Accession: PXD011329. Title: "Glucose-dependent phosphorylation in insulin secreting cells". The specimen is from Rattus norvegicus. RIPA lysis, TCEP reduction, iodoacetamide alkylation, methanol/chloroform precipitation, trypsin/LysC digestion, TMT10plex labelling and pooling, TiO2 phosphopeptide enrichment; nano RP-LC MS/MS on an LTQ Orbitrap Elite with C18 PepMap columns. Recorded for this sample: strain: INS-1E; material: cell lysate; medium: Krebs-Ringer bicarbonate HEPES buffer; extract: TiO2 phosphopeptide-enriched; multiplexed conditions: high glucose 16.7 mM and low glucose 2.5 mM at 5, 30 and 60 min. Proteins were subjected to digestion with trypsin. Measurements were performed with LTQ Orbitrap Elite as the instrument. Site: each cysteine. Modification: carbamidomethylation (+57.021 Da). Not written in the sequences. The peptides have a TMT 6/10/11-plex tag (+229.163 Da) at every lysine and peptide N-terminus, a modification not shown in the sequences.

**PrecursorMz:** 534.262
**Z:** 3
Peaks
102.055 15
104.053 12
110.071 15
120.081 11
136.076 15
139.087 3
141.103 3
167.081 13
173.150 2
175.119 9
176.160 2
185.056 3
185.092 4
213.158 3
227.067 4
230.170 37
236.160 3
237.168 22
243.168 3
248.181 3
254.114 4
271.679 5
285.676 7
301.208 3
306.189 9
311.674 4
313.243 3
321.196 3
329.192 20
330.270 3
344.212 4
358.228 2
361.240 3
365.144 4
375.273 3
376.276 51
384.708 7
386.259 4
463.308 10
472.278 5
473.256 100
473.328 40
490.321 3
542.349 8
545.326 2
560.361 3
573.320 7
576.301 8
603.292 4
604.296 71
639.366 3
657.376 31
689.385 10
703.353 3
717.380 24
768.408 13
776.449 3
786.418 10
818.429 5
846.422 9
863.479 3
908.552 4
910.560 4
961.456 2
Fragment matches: {"y1": 376.276, "y2": 473.328, "y2++": 237.168, "b1": 301.208, "b2": 358.228, "b3": 473.256, "b4": 604.296, "b5": 717.380, "b6": 846.422, "b7": 961.456, "y3-H3PO4": 542.349, "y3-H3PO4++": 271.679, "y4-H3PO4": 657.376, "y4-H3PO4++": 329.192, "y5-H3PO4": 786.418, "a4": 576.301, "a5": 689.385, "a6": 818.429, "imm(E)": 102.055, "imm(M)": 104.053, "whole tag": 230.170}
Candidate: AGDMLEDS(ph)PK
Posterior probability: 99%
Modifications: phosphorylation on S8 | Formula: C59[13C]8H112N13[15N]2O25PS | Intensity explained: 69% | Backbone bonds with an ion: 9 of 9 | Protein match: Hepatoma-derived growth factor (Hdgf, Q8VHK7) | Position in protein: 158-167 | Taxon: Rattus norvegicus | Observed mass: 1599.764 Da | Residues the ladder does not order: none